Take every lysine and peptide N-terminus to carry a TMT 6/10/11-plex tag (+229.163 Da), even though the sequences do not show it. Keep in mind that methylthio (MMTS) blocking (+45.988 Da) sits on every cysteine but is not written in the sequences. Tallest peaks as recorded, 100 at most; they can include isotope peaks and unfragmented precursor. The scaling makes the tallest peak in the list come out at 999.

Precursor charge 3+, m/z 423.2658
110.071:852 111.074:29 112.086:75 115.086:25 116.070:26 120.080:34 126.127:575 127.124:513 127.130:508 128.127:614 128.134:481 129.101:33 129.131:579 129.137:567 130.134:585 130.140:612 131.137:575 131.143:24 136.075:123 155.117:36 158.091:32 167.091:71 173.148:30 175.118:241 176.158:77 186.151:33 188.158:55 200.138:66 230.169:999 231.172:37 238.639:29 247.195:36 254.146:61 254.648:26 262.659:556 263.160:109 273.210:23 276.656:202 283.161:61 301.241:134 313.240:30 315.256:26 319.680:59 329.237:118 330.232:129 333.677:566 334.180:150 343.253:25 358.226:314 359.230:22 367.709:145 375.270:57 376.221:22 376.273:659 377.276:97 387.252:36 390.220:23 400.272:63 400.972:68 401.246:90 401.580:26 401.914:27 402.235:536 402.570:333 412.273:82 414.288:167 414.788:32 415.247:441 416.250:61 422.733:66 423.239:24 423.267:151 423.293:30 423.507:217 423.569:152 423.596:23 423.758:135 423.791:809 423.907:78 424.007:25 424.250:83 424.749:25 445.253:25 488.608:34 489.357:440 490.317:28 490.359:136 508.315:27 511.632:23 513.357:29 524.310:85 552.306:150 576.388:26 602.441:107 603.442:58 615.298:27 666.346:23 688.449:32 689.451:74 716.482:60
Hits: {"QGHNLLK": "98%"}
PTMs: only the fixed ones
Molecular formula: C51[13C]8H100N14[15N]2O14
Monoisotopic mass: 1266.7814 Da
Precursor mass error: -4.6 ppm
Share of listed intensity explained: 66%
Bonds covered: 6 of 6
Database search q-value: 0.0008
Residues the ladder does not order: none
Annotated peaks:
110.071,immonium H
111.074,immonium H isotope
126.127,reporter
127.124,reporter
127.130,reporter
128.127,reporter
128.134,reporter
129.131,reporter
129.137,reporter
130.134,reporter
130.140,reporter
131.137,reporter
131.143,reporter
230.169,intact tag
231.172,intact tag isotope
276.656,b3++
330.232,a1
333.677,b4++
334.180,b4++ isotope
358.226,b1
359.230,b1 isotope
376.273,y1
377.276,y1 isotope
387.252,a2
390.220,b5++
415.247,b2
416.250,b2 isotope
423.267,parent+++
489.357,y2
490.359,y2 isotope
524.310,a3
552.306,b3
602.441,y3
603.442,y3 isotope
666.346,b4
716.482,y4

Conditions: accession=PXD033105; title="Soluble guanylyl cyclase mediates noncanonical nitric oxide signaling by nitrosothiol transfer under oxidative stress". The study's record names Mus musculus and Rattus norvegicus. The protein sample was treated with trypsin for digestion. The peptides were measured on Q Exactive HF.